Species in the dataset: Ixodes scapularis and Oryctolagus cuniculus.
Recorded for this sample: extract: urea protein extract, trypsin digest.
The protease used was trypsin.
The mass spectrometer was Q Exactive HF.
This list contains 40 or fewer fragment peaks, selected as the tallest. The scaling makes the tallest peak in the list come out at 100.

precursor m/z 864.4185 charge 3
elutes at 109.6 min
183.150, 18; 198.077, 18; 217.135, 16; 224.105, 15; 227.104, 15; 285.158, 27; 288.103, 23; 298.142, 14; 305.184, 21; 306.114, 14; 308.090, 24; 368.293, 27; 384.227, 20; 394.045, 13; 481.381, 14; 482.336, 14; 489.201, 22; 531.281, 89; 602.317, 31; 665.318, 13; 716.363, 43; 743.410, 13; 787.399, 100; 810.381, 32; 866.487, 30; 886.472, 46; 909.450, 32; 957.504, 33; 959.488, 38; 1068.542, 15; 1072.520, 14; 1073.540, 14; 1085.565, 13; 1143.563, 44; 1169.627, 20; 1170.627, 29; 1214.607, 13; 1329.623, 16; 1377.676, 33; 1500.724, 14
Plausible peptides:
1. ASM(ox)PFEDIAHVYEQAVANAPEASK: 90%
Modified residues: oxidation on M3 | Monoisotopic mass: 2590.2010 Da | Mass error: +12.6 ppm | Explained intensity: 57% | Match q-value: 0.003 | Order not shown by the fragments: A1-M3, P4-V11, P20-E21, A22-K24
Ions assigned: 227.104 = int(PE), 285.158 = int(VAN), 288.103 = b3-H2O, 298.142 = int(APE), 305.184 = y3, 306.114 = b3, 489.201 = int(PFED), 531.281 = y5, 602.317 = y6, 716.363 = y7, 787.399 = y8, 886.472 = y9, 957.504 = y10, 1068.542 = y11-NH3, 1085.565 = y11, 1143.563 = y21^2+, 1214.607 = y12, 1377.676 = y13